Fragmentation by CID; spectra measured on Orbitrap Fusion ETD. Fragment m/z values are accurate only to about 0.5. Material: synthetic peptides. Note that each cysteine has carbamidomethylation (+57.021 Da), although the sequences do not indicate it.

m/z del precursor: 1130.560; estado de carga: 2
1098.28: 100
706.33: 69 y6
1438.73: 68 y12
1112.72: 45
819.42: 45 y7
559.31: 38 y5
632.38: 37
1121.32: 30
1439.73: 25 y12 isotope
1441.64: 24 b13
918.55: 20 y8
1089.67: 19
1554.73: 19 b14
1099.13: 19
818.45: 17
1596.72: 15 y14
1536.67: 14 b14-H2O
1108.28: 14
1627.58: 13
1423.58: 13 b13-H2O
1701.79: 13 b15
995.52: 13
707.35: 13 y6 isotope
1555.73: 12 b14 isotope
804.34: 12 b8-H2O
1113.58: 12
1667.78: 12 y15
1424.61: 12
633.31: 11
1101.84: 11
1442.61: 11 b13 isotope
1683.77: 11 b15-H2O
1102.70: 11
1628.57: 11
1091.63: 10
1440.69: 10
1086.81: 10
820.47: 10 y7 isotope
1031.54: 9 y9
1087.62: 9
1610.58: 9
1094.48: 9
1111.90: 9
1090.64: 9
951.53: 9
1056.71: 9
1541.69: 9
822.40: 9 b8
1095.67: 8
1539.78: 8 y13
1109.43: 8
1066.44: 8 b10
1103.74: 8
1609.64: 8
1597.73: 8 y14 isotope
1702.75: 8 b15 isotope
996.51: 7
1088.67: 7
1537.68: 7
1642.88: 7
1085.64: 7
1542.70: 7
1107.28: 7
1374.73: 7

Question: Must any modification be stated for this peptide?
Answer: Affirmative: oxidation on M10.

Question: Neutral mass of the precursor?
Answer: Take the m/z, subtract 1.00728, multiply what remains by 2, and you get 2259.105 Da.

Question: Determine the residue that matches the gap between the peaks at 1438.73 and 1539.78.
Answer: They sit 101.05 apart, and that matches threonine (T) (residue mass 101.05).

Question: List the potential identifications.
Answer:
  QSYVDAGTPM(ox)YLVIFPEGTR (prob. 90%)